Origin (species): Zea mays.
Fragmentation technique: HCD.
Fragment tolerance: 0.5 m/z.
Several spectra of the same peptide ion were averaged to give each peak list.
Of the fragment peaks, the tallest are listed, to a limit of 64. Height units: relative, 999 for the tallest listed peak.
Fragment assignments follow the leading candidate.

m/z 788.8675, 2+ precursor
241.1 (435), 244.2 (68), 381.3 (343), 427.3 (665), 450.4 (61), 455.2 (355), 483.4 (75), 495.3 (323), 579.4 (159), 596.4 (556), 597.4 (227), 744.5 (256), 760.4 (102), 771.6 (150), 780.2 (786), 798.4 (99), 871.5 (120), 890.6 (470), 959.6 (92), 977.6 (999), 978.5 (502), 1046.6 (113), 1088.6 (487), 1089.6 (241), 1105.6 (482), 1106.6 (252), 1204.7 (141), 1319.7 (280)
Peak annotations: 381.3 is y3 +YAK; 495.3 is y4 +N; 596.4 is y5 +T; 890.6 is y7 +FF; 977.6 is y8 +S; 1105.6 is y9 +Q; 1204.7 is y10 +V; 1319.7 is y11 +D; 579.4 is y5-NH3; 959.6 is y8-H2O; 1088.6 is y9-NH3; 241.1 is b2-NH3; 455.2 is b4-NH3; 780.2 is precursor-H2O++; 597.4 is y5 isotope; 978.5 is y8 isotope; 1089.6 is y9-NH3 isotope; 1106.6 is y9 isotope
Ranking:
- QEDVQSFFTNYAK - 0.99
PTMs: none
Chemical formula: C71H101N17O24
Calculated monoisotopic mass: 1575.7205 Da
Explained intensity: 81%
Bonds covered: 8 of 12
Residues whose order the peaks leave open: Q1-E2, Y11-K13